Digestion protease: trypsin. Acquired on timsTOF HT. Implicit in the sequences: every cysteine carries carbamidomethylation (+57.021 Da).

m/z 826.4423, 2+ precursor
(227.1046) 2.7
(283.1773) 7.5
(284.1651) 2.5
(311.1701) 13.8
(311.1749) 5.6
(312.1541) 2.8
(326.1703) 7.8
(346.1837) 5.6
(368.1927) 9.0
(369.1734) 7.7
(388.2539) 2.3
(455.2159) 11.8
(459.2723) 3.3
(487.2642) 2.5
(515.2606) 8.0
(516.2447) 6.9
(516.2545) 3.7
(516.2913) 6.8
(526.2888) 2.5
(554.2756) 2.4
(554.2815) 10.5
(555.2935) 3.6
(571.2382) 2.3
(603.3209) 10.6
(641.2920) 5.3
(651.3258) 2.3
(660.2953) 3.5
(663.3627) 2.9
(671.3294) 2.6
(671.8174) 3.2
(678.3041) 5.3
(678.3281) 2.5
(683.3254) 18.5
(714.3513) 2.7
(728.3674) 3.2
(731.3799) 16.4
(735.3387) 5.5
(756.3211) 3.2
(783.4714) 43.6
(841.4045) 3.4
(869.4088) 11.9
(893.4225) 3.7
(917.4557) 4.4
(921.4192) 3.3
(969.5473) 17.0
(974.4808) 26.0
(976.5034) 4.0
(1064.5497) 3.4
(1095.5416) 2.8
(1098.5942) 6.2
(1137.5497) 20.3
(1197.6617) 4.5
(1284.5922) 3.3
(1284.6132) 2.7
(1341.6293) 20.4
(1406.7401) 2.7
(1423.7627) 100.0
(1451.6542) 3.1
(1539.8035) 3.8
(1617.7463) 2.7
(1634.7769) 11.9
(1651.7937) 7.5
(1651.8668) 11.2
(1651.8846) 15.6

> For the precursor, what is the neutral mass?
From (m/z − 1.00728) × 2 we get 1650.870 Da.

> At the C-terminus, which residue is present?
Lysine, written K.

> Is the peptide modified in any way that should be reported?
No, there is none to report.

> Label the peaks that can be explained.
1423.76	y12
783.47	y7
683.33	b6
969.55	y8
869.41	b7
455.22	b4
1651.87	p
554.28	b5
326.17	b3
1098.59	y9
641.29	internal PEVEW
1197.66	y10
841.40	a7
1406.74	y12-NH3
227.10	internal PE
526.29	a5
388.25	y3

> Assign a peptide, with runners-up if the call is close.
#1 LDPEVEWPANLQIK (almost certain, 99%)

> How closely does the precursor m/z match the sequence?
The error is +5.0 ppm, given a calculated m/z of 826.4381.

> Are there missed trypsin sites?
No, none.